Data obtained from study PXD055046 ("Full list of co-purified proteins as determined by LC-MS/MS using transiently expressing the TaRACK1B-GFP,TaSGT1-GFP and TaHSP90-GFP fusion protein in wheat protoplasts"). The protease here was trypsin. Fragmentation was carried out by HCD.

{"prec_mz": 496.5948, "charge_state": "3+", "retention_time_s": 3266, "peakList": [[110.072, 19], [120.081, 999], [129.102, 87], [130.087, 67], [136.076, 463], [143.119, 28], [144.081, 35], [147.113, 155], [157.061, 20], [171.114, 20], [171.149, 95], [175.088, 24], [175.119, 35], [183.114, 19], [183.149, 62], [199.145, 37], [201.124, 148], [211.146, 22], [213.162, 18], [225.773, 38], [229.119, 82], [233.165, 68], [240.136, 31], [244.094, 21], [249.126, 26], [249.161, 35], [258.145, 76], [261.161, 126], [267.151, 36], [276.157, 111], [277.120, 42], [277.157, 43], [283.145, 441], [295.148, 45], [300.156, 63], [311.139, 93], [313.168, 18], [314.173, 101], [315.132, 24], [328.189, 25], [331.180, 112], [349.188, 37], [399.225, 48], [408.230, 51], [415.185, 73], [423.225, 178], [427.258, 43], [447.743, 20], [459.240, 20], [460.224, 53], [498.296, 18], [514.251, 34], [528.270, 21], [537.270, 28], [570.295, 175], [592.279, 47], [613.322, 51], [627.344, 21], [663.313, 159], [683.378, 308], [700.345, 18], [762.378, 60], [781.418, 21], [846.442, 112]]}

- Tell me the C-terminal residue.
  K, that is, lysine.

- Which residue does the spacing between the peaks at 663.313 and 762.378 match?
  The interval measures 99.065 and matches valine (V), residue mass 99.068.

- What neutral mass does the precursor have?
  A neutral mass of 1486.763 Da follows from (m/z − 1.00728) × 3.

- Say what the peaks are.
  y(1) +K = 147.113 | y(2) +W(ox) = 349.188 | y(4) +DQ = 592.279 | y(5) +A = 663.313 | y(6) +V = 762.378 | b(2) +VV = 199.145 | b(3) +D = 314.173 | b(4) +L = 427.258 | b(5) +A = 498.296 | b(6) +D = 613.322 | y(1)-H2O = 129.102 | y(1)-NH3 = 130.087 | y(2)-H2O = 331.180 | y(3)-H2O = 459.240 | y(3)-NH3 = 460.224 | a(2) = 171.149

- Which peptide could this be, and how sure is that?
  VVDLADIVADQW(ox)K
Reliability: fairly confident

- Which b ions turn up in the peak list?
  b2, b3, b4, b5 and b6.

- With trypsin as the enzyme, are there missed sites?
  None were missed.

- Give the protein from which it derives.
  Glyceraldehyde-3-phosphate dehydrogenase (CFC21_017810, A0A9R1J303), residues 389 to 401.

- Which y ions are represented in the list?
  y1, y2, y4, y5 and y6.